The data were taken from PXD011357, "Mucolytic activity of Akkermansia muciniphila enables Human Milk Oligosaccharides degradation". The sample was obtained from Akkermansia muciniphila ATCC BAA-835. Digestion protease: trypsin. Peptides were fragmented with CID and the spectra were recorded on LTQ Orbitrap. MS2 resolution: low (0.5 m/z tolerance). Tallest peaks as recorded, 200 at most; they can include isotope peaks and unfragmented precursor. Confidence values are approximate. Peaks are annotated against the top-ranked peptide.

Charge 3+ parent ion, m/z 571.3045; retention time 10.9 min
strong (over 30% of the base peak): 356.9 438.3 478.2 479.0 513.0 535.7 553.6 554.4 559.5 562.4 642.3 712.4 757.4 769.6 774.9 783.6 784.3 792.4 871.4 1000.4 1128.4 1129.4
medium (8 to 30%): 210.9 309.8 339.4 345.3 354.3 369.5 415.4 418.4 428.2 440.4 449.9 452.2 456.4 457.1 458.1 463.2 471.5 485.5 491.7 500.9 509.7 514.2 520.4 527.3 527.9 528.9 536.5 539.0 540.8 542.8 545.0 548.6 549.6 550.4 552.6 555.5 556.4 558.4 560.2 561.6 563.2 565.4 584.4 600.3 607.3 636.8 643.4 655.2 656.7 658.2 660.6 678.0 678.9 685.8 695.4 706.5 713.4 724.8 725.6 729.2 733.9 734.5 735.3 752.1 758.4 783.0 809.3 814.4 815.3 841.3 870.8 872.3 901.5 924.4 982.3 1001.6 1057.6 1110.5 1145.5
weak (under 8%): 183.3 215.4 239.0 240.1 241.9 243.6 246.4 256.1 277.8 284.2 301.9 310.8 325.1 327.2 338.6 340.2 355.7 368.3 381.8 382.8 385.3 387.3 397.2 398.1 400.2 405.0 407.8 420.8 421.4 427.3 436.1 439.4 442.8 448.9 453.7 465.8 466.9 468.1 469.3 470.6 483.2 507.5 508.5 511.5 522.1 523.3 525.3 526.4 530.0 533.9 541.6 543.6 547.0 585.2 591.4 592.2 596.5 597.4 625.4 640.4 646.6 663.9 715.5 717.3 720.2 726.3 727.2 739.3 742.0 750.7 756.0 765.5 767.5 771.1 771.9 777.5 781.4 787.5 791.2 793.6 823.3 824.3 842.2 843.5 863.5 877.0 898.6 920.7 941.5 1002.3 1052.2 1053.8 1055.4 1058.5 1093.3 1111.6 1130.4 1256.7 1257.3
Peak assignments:
m/z 456.4: y4
m/z 584.4: y5 +K
m/z 712.4: y7 +GA
m/z 356.9: y7^2+
m/z 898.6: y9 +GE
m/z 449.9: y9^2+
m/z 478.2: y10^2+ +G
m/z 535.7: y11^2+ +N[Deamidated]
m/z 600.3: y12^2+ +E
m/z 729.2: y14^2+ +EQ
m/z 256.1: b2 +VR
m/z 385.3: b3 +E
m/z 642.3: b5 +QE
m/z 757.4: b6 +N[Deamidated]
m/z 814.4: b7 +G
m/z 871.4: b8 +G
m/z 1000.4: b9 +E
m/z 500.9: b9^2+
m/z 1128.4: b11 +GA
m/z 1256.7: b12 +K
m/z 733.9: b14^2+ +PL
m/z 783.6: b15^2+ +V
m/z 438.3: y4-H2O
m/z 695.4: y7-NH3
m/z 739.3: b6-H2O
m/z 520.4: b10-H2O^2+
m/z 1110.5: b11-H2O
m/z 439.4: y4-H2O M+1
m/z 585.2: y5 M+1
m/z 643.4: b5 M+1
m/z 713.4: y7 M+1
m/z 758.4: b6 M+1
m/z 815.3: b7 M+1
m/z 872.3: b8 M+1
m/z 1001.6: b9 M+1
m/z 1111.6: b11-H2O M+1
m/z 1129.4: b11 M+1
Peptide call: VREQEN[Deamidated]GGEGAKPLVK
Confidence in the match: firm
PTMs: deamidation on N6; Elemental formula: C72H122N22O26; Intensity explained: 40%; Bonds covered: 12 of 15; Precursor neutral mass: 1710.892 Da